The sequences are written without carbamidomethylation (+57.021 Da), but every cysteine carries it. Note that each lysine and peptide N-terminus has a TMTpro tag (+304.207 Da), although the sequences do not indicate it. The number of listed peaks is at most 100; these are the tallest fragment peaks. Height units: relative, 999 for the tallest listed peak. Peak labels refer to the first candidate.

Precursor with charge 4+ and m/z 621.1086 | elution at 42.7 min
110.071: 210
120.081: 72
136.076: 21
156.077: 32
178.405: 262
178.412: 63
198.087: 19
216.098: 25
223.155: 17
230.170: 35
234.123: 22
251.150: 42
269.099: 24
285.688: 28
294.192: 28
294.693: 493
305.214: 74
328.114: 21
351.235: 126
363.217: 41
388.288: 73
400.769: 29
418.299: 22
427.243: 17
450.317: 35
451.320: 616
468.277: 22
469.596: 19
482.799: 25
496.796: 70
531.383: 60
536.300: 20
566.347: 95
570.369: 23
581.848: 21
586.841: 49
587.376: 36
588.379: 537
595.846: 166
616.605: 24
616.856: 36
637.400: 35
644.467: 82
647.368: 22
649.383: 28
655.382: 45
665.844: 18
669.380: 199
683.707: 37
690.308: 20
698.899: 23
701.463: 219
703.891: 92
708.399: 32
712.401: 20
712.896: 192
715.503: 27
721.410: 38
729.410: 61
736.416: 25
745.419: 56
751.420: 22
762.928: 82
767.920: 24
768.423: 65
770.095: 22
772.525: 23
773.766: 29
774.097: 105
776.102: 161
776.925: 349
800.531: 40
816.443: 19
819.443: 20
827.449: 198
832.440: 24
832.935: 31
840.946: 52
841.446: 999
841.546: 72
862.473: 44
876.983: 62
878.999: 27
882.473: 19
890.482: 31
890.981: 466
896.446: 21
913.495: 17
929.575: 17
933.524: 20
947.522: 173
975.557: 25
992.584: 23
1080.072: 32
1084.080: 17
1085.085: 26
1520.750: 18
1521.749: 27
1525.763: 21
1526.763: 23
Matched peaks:
mz,ion
451.320,y1
588.379,y2
294.693,y2++
701.463,y3
351.235,y3++
800.531,y4
400.769,y4++
929.575,y5
745.419,y10++
878.999,y13++
468.277,b1
363.217,b3++
992.584,b6
496.796,b6++
595.846,b8++
669.380,b9++
712.896,b10++
776.925,b11++
841.446,b12++
890.981,b13++
947.522,b14++
570.369,y2-H2O
736.416,y10-H2O++
708.399,b3-NH3
862.473,b5-NH3
975.557,b6-NH3
586.841,b8-H2O++
703.891,b10-H2O++
767.920,b11-H2O++
832.440,b12-H2O++
832.935,b12-NH3++
882.473,b13-NH3++
616.605,parent-H2O++++
616.856,parent-NH3++++
198.087,int. SQ-H2O
216.098,int. SQ
223.155,int. LH-CO
251.150,int. LH
690.308,int. PTFSQE
110.071,H immonium
120.081,F immonium
136.076,Y immonium
305.214,cleaved tag
Best hit: YTRPGLPTFSQEVLHK
Probability: 99%
Modified residues: only the fixed ones
Elemental formula: C102[13C]14H183N25[15N]4O30
Theoretical neutral mass: 2480.4037 Da
Precursor error: +0.7 ppm
Intensity explained: 69%
Bond coverage: 11 of 15
Protein match: Zinc finger protein 512 (ZNF512, Q96ME7)
Location: 380-395
Stretches of unproven order: T2-R3, P4-L6, P7-T8

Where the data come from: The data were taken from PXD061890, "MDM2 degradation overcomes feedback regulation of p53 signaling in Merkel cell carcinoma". Source species: Homo sapiens. The protein sample was treated with trypsin for digestion. Which instrument and fragmentation? Orbitrap Fusion Lumos and HCD.